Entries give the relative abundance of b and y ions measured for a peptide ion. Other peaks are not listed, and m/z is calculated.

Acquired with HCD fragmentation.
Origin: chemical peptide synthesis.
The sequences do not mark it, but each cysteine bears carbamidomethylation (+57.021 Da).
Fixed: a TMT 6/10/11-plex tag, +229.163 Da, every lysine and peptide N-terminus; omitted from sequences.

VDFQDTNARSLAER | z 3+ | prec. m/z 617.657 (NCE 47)
444.266=100% <b2>
175.119=99% <y1>
329.239=24% <b1>
575.315=21% <y5>
591.334=18% <b3>
375.199=14% <y3>
509.275=14% <y9 2+>
834.419=12% <b5>
488.283=9% <y4>
304.162=8% <y2>
719.393=6% <b4>
401.730=3% <y7 2+>
458.752=2% <y8 2+>
638.828=2% <b9 2+>
704.352=2% <y12 2+>
366.212=1% <y6 2+>
935.467=1% <b6>
1120.547=1% <b8>

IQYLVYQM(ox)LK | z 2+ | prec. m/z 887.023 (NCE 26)
846.529=100% <b5>
343.254=76% <b1>
747.460=65% <b4>
376.276=64% <y1>
927.517=55% <y5>
471.313=54% <b2>
634.376=39% <b3>
1026.586=35% <y6>
1430.792=31% <y9>
1009.592=28% <b6>
764.454=24% <y4>
1137.651=23% <b7>
1139.670=23% <y7>
489.360=22% <y2>
1302.733=22% <y8>
1397.770=19% <b9>
636.395=17% <y3>
1284.686=13% <b8>

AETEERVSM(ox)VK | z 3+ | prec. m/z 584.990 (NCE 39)
376.276=100% <y1>
660.340=100% <b4>
473.246=76% <b6 2+>
531.298=70% <b3>
475.344=68% <y2>
547.315=58% <y7 2+>
430.250=48% <b2>
301.207=32% <b1>
789.383=24% <b5>
482.794=16% <y6 2+>
566.296=12% <b8 2+>
709.412=12% <y4>
662.361=10% <y9 2+>
522.780=8% <b7 2+>
622.380=8% <y3>
355.209=4% <y4 2+>
639.813=4% <b9 2+>
726.882=4% <y10 2+>
808.480=4% <y5>
311.693=2% <y3 2+>
1377.688=2% <b10>

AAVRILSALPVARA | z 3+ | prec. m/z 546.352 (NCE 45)
562.871=100% <b9 2+>
506.329=81% <b8 2+>
513.314=63% <y5>
611.398=55% <b10 2+>
372.244=49% <b2>
471.313=45% <b3>
784.468=42% <y8>
314.211=39% <b4 2+>
697.436=23% <y7>
897.552=22% <y9>
1011.651=21% <b8>
626.398=20% <y6>
470.811=19% <b7 2+>
301.207=18% <b1>
940.614=17% <b7>
660.932=12% <b11 2+>
1010.636=12% <y10>
696.450=11% <b12 2+>
1124.735=10% <b9>
668.925=9% <y13 2+>
317.193=8% <y3>
416.262=8% <y4>
246.156=7% <y2>
627.414=7% <b4>
633.406=5% <y12 2+>

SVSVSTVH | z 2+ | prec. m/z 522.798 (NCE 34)
156.077=100% <y1>
790.451=33% <b6>
889.519=17% <b7>
689.403=14% <b5>
255.145=13% <y2>
602.371=12% <b4>
503.303=9% <b3>
416.271=4% <b2>
317.202=2% <b1>
356.193=2% <y3>
443.225=2% <y4>

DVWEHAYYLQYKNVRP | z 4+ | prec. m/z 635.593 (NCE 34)
448.727=100% <b5 2+>
822.459=96% <y11 2+>
786.940=91% <y10 2+>
759.387=85% <b4>
705.409=52% <y9 2+>
484.245=45% <b6 2+>
630.345=33% <b3>
594.328=29% <y12 3+>
623.877=29% <y8 2+>
565.777=20% <b7 2+>
444.266=19% <b2>
345.197=16% <b1>
567.335=14% <y7 2+>
890.988=12% <y12 2+>
503.306=10% <y6 2+>
647.309=9% <b8 2+>
732.391=8% <y15 3+>
116.071=6% <y1>
703.851=5% <b9 2+>
955.510=5% <y13 2+>
896.446=4% <b5>
272.172=3% <y2>
421.774=3% <y5 2+>
1005.604=3% <y6>
1133.663=3% <y7>

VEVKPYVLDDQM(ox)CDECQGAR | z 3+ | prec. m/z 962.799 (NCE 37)
587.865=100% <b6 2+>
637.400=88% <b7 2+>
720.309=87% <y6>
808.969=86% <b10 2+>
458.281=79% <b2>
457.807=78% <b4 2+>
751.455=74% <b9 2+>
329.239=46% <b1>
175.119=44% <y1>
557.350=42% <b3>
591.267=35% <y5>
693.942=33% <b8 2+>
872.998=27% <b11 2+>
995.367=27% <y8>
835.336=22% <y7>
914.608=22% <b4>
303.178=18% <y3>
431.236=12% <y4>
506.334=10% <b5 2+>
1273.792=7% <b7>
246.156=6% <y2>
1174.724=6% <b6>
1270.461=3% <y10>
1292.610=2% <b17 2+>
1356.640=2% <b19 2+>
1385.488=2% <y11>
1501.903=2% <b9>

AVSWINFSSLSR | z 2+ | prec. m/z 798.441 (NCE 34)
175.119=100% <y1>
301.207=76% <b1>
400.276=56% <b2>
1196.606=56% <y10>
1295.674=44% <y11>
673.387=43% <b4>
786.471=39% <b5>
487.308=35% <b3>
810.410=31% <y7>
1109.574=23% <y9>
923.495=22% <y8>
549.299=15% <y5>
696.367=15% <y6>
262.151=14% <y2>
1221.646=12% <b9>

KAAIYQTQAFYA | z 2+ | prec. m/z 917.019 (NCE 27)
717.429=100% <b9 2+>
790.964=54% <b10 2+>
681.911=44% <b8 2+>
872.495=17% <b11 2+>
617.882=12% <b7 2+>
567.358=9% <b6 2+>
842.586=6% <b4>
253.118=5% <y2>
1133.708=5% <b6>
729.502=3% <b3>
1005.650=3% <b5>
1234.756=3% <b7>
1362.815=3% <b8>
400.187=2% <y3>
587.428=2% <b1>
1433.852=2% <b9>
658.465=1% <b2>

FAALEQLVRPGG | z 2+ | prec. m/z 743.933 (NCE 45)
519.313=100% <b3>
230.114=75% <y3>
448.276=71% <b2>
632.397=70% <b4>
761.440=68% <b5>
377.239=66% <b1>
889.498=52% <b6>
726.426=26% <y7>
386.215=18% <y4>
1110.627=16% <y11>
485.283=13% <y5>
598.367=12% <y6>
1039.589=12% <y10>
1002.582=10% <b7>
855.468=7% <y8>
968.552=6% <y9>